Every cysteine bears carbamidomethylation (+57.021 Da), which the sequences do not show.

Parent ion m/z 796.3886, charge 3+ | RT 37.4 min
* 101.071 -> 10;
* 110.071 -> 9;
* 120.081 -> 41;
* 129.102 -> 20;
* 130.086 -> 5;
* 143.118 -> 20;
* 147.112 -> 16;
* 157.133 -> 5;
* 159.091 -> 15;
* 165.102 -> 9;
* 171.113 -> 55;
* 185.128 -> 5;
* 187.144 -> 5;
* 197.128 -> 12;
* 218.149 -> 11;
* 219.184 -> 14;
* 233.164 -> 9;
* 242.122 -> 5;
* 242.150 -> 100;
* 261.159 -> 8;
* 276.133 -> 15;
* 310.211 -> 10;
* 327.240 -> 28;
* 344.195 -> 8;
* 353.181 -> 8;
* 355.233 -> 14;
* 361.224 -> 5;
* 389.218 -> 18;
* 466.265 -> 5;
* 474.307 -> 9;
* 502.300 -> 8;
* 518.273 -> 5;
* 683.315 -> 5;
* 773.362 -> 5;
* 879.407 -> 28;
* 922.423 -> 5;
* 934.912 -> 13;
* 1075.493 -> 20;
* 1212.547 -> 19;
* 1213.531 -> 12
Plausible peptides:
1. LGALFQPDSFVHGNSGAGNNWAK (prob. 99%)
Modified residues: none
Precursor mass error: -0.6 ppm
Bond coverage: 11 of 22
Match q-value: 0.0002
Protein's organism: Homo sapiens
Measured neutral mass: 2386.144 Da
Fragment ions:
* 101.071 -> 10 [Q immonium];
* 110.071 -> 9 [H immonium];
* 120.081 -> 41 [F immonium];
* 129.102 -> 20 [y1-H2O];
* 130.086 -> 5 [y1-NH3];
* 143.118 -> 20 [a2];
* 147.112 -> 16 [y1];
* 157.133 -> 5 [int AL-CO];
* 159.091 -> 15 [W immonium];
* 165.102 -> 9 [none];
* 171.113 -> 55 [b2];
* 185.128 -> 5 [int AL];
* 187.144 -> 5 [none];
* 197.128 -> 12 [none];
* 218.149 -> 11 [y2];
* 219.184 -> 14 [none];
* 233.164 -> 9 [int LF-CO];
* 242.122 -> 5 [none];
* 242.150 -> 100 [b3];
* 261.159 -> 8 [int LF];
* 276.133 -> 15 [int FQ];
* 310.211 -> 10 [none];
* 327.240 -> 28 [a4];
* 344.195 -> 8 [none];
* 353.181 -> 8 [none];
* 355.233 -> 14 [b4];
* 361.224 -> 5 [none];
* 389.218 -> 18 [int LFQ];
* 466.265 -> 5 [none];
* 474.307 -> 9 [a5];
* 502.300 -> 8 [b5];
* 518.273 -> 5 [y4];
* 683.315 -> 5 [int PDSFVH];
* 773.362 -> 5 [y15++];
* 879.407 -> 28 [y17++];
* 922.423 -> 5 [none];
* 934.912 -> 13 [y18-NH3++];
* 1075.493 -> 20 [y11];
* 1212.547 -> 19 [y12];
* 1213.531 -> 12 [none]

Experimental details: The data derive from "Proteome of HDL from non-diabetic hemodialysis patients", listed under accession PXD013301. Species of origin: Homo sapiens. Protease used: trypsin. Measurements were performed with Q Exactive as the instrument.